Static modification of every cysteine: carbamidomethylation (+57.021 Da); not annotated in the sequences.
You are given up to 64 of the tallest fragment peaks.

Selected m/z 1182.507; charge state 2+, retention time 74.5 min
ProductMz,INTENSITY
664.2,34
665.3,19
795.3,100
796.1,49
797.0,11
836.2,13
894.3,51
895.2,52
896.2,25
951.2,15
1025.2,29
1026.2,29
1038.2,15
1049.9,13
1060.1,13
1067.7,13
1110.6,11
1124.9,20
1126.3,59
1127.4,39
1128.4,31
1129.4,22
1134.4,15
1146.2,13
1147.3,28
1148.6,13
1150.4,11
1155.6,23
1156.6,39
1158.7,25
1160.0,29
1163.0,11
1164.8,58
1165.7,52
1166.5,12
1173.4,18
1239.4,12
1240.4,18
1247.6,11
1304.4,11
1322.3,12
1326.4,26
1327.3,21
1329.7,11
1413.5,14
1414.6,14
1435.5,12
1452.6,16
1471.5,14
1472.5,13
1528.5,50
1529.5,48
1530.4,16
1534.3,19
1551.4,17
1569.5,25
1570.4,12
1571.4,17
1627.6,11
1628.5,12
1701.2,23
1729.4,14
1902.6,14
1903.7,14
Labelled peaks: 795.3 (y7+), 894.3 (y8+), 1528.5 (y14+), 796.1 (y7+ M+1), 1529.5 (y14+ M+1), 664.2 (y6+), 1569.5 (b15+), 665.3 (y6+ M+1), 1173.4 (parent-H2O++), 1452.6 (b14-H2O+), 951.2 (b9+), 1903.7 (y18+ M+1), 1413.5 (y13+), 1902.6 (y18+), 1414.6 (y13+ M+1), 836.2 (b8+), 1570.4 (b15+ M+1), 1628.5 (y15+ M+1), 1627.6 (y15+)
Matches:
1. CSDVSSTVDASLTM[+15.9949]VMGDDMVK, highly likely, 90%
PTMs: oxidation on M14 | Elemental formula: C93H158N24O39S4 | Share of listed intensity explained: 35% | Bonds covered: 7 of 21 | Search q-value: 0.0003 | Neutral mass: 2362.999 Da | Order taken from the database: C1-V4, S5-T7, A10-M14, G17-K22

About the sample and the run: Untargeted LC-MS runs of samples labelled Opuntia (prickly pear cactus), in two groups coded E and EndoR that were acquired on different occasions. Enzymatic digestion was performed using trypsin. Frag. method: CID. Fragments were measured at unit resolution, so match them within 0.5 m/z.